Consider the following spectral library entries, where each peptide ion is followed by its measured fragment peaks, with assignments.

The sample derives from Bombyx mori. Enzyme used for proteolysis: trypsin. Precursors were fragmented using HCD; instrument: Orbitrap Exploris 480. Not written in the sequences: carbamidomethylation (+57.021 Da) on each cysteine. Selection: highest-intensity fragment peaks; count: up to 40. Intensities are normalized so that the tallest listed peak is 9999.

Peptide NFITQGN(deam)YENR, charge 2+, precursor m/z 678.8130
• 141.103		811
• 147.113		3324
• 171.077		1489
• 175.089		932
• 175.120		2152 "y1"
• 199.072		2862
• 199.145		682
• 215.140		1167 "int. IT"
• 216.098		4955 "int. EN-CO"
• 221.129		1024
• 234.124		9999 "a2"
• 237.129		674
• 244.093		2192 "int. EN"
• 246.182		854
• 249.123		896
• 262.119		5475 "b2"
• 272.174		857
• 289.162		1460 "y2"
• 317.220		934
• 332.195		972
• 375.204		2570 "b3"
• 479.264		973
• 485.251		688
• 581.270		6359 "y4"
• 658.349		747
• 661.335		2018 "b6"
• 662.321		667
• 682.334		696
• 696.294		1012 "y5"
• 704.418		644
• 722.341		900
• 723.343		926
• 753.317		4017 "y6"
• 769.373		737
• 786.398		628
• 833.379		611
• 864.348		872 "y7-NH3"
• 881.377		2091 "y7"
• 982.425		7364 "y8"
• 1095.510		2712 "y9"
Conf.: 0.99

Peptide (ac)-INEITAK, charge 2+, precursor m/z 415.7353
• 88.040		607
• 100.112		661
• 102.055		577 "immonium E"
• 110.072		732
• 120.081		1243
• 128.107		9999 "a1"
• 129.102		6323 "y1-H2O"
• 130.087		1980 "y1-NH3"
• 136.076		4570
• 141.102		589
• 147.113		3283 "y1"
• 156.102		550 "b1"
• 173.129		668
• 175.119		3232
• 183.113		986
• 197.129		691 "int. IT-H2O"
• 201.124		8373 "y2-NH3"
• 215.139		617 "int. IT"
• 218.151		1286 "y2"
• 229.121		615
• 242.150		553 "a2"
• 244.093		1857 "int. NE"
• 246.156		604
• 270.146		611 "b2"
• 294.182		839
• 319.199		2287 "y3"
• 357.177		743 "int. NEI"
• 399.187		553 "b3"
• 432.283		1000 "y4"
• 473.285		1802
• 491.307		558
• 514.301		621
• 561.326		1230 "y5"
• 584.315		738
• 587.359		986
• 588.360		2780
• 602.327		5156
• 658.342		805 "y6-NH3"
• 666.355		556
• 675.369		1804 "y6"
Conf.: 0.90